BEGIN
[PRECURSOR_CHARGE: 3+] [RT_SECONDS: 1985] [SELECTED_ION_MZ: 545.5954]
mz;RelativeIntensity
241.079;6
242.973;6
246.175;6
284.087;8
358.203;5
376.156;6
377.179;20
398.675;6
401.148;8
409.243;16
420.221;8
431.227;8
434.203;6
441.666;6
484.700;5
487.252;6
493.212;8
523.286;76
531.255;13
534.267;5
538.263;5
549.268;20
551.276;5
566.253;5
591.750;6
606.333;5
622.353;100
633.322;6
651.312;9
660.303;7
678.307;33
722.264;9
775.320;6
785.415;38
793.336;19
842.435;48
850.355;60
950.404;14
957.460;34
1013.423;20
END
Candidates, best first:
1. KYGAEEDGYVNYVK - 99%
Modifications: none
Elemental formula: C74H107N17O25
Calculated mass: 1633.7624 Da
Error: +1.2 ppm
Cleavages seen: 8 of 13
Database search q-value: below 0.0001
Protein match: Glutamate dehydrogenase (SAMN05444388_109106, A0A1M5S3S6)
Position in protein: 414-427
Protein's organism: Flavobacterium johnsoniae
Order taken from the database: K1-A4, Y12-K14
Fragment assignments:
| m/z | ion |
|---|---|
| 409.243 | y3 |
| 523.286 | y4 |
| 622.353 | y5 |
| 785.415 | y6 |
| 842.435 | y7 |
| 957.460 | y8 |
| 420.221 | b4 |
| 549.268 | b5 |
| 678.307 | b6 |
| 793.336 | b7 |
| 850.355 | b8 |
| 1013.423 | b9 |
| 531.255 | b5-H2O |
| 660.303 | b6-H2O |
| 775.320 | b7-H2O |
| 377.179 | int(YVN) |
| 434.203 | int(GYVN) |

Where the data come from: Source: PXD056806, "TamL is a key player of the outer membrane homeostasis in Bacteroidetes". organism=Flavobacterium johnsoniae. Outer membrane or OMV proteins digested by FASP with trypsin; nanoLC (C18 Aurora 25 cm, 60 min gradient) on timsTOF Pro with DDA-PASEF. Experimental condition: medium: CYE medium. Digestion protease: trypsin. MS instrument: timsTOF Pro.